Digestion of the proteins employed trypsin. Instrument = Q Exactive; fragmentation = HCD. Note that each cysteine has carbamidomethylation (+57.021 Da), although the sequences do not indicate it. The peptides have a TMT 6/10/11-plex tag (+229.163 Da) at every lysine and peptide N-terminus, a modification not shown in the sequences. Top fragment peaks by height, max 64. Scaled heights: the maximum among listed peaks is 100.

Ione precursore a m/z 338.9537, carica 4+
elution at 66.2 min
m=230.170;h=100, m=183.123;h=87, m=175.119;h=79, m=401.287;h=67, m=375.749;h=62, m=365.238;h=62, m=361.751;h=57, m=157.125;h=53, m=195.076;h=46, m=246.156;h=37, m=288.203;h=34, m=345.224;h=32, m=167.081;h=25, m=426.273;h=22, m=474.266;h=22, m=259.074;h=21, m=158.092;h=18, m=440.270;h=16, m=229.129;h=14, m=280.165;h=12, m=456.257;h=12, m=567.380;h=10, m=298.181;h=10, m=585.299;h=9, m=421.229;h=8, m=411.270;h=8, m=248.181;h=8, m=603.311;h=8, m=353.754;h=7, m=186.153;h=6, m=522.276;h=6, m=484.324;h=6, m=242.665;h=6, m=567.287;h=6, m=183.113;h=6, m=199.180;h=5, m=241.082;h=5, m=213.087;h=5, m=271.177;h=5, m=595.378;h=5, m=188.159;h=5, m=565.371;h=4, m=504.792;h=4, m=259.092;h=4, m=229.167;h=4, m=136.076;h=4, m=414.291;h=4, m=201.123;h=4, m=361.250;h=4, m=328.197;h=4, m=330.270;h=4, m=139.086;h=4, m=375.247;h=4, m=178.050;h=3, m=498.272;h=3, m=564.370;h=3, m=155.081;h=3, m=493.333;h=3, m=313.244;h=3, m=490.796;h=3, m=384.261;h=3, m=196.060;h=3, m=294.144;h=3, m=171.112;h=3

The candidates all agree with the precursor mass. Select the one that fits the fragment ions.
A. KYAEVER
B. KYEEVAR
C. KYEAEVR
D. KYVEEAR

Answer B: KYEEVAR. Matches (b and y ions) = 4 for A, 8 for B, 5 for C and 4 for D.

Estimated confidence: 0.99
Ion assignments: 230.170 (tag ion); 175.119 (y1); 375.749 (b2^2); 246.156 (y2); 345.224 (y3); 474.266 (y4); 158.092 (y1-17); 440.270 (b3^2); 229.129 (y2-17); 456.257 (y4-18); 585.299 (y5-18); 603.311 (y5); 504.792 (b4^2); 136.076 (Imm-Y); 328.197 (y3-17)